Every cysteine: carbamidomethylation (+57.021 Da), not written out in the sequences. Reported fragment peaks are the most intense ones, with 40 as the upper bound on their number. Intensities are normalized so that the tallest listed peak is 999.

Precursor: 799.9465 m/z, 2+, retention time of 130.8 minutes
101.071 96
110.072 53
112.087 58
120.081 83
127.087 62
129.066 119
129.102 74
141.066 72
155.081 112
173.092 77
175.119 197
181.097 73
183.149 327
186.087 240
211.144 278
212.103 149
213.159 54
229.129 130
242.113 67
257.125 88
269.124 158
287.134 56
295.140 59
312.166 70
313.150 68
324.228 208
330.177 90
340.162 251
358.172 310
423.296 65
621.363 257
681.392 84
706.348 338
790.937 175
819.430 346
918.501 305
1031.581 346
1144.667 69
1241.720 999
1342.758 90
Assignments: 175.119 = y1 | 706.348 = y6 | 819.430 = y7 | 918.501 = y8 | 1031.581 = y9 | 1144.667 = y10 | 1241.720 = y11 | 621.363 = y11++ | 1342.758 = y12 | 129.066 = b2 | 186.087 = b3 | 257.125 = b4 | 358.172 = b5 | 681.392 = b8 | 340.162 = b5-H2O | 101.071 = a2 | 229.129 = a4 | 330.177 = a5 | 790.937 = prec-H2O++ | 155.081 = AT-H2O internal | 173.092 = AT internal | 183.149 = PI-CO internal | 211.144 = PI internal | 213.159 = IV internal | 287.134 = GGAT internal | 324.228 = PII internal | 423.296 = PIIV internal | 112.087 = R-NH3 immonium
Match: AGGATPIIVLSQNTTR
Conf.: almost certain, 99%
Mods: none; Elemental formula: C68H119N21O23; Calculated monoisotopic mass: 1597.8788 Da; Precursor mass error: -0.2 ppm; Bonds covered: 10 of 15; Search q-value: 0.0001; Taxon: Brugia malayi

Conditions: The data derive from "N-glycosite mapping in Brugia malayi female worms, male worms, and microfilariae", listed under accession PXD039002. The biological material was derived from Brugia malayi. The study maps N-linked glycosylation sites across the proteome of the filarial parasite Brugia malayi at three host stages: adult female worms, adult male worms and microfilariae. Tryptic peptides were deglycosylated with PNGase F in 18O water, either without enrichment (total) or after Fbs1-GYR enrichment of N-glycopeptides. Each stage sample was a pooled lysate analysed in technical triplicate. Experimental condition: material: whole worms; time: adult male; treatment: PNGase F deglycosylation in 18O water; extract: total tryptic peptides (no enrichment). Cleavage enzyme: trypsin. Acquisition instrument: Q Exactive.